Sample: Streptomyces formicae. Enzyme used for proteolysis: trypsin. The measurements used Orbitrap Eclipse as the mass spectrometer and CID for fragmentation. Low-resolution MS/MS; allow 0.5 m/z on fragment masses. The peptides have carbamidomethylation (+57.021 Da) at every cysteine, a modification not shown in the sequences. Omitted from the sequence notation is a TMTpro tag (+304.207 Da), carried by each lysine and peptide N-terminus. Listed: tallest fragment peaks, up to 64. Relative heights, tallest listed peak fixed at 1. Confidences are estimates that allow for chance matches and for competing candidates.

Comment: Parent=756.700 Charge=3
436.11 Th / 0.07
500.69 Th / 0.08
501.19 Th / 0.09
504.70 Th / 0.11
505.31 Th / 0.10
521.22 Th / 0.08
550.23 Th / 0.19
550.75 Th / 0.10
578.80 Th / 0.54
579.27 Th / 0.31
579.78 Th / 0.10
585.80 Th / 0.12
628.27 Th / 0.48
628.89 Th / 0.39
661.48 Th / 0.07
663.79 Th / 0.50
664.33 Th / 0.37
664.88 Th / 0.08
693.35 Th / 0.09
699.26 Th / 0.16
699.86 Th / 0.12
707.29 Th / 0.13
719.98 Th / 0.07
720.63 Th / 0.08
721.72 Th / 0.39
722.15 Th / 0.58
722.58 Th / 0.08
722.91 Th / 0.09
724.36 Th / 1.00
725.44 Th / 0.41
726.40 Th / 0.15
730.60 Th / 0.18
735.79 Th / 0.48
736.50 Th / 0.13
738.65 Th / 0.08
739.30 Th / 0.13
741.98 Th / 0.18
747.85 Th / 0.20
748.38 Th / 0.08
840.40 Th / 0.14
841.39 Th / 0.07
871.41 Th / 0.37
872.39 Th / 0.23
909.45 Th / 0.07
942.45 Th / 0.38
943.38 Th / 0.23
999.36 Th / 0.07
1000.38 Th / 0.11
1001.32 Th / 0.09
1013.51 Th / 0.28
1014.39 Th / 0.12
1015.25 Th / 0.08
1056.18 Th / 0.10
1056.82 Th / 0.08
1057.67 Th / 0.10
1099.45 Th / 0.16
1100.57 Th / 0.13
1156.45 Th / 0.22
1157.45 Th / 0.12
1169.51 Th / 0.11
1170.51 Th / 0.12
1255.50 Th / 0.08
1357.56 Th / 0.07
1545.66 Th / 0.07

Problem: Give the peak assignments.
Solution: 724.36 (y6), 871.41 (y7 +F), 436.11 (y7^2), 942.45 (y8 +A), 1013.51 (y9 +A), 1169.51 (y11 +GV), 585.80 (y11^2), 521.22 (b2 +ES), 693.35 (b4 +GD), 840.40 (b5 +F), 1000.38 (b6 +C), 500.69 (b6^2), 1099.45 (b7 +V), 1156.45 (b8 +G), 578.80 (b8^2), 1255.50 (b9 +V), 628.27 (b9^2), 663.79 (b10^2 +A), 699.26 (b11^2 +A), 999.36 (b16^2), 707.29 (y6-NH3), 550.23 (a3 or b7^2), 725.44 (y6+i), 841.39 (b5+i), 872.39 (y7+i), 943.38 (y8+i), 1001.32 (b6+i), 1014.39 (y9+i), 1100.57 (b7+i), 1157.45 (b8+i)

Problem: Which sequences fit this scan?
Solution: ESGDFCVGVAAFPAM[+15.9949]HPR 99%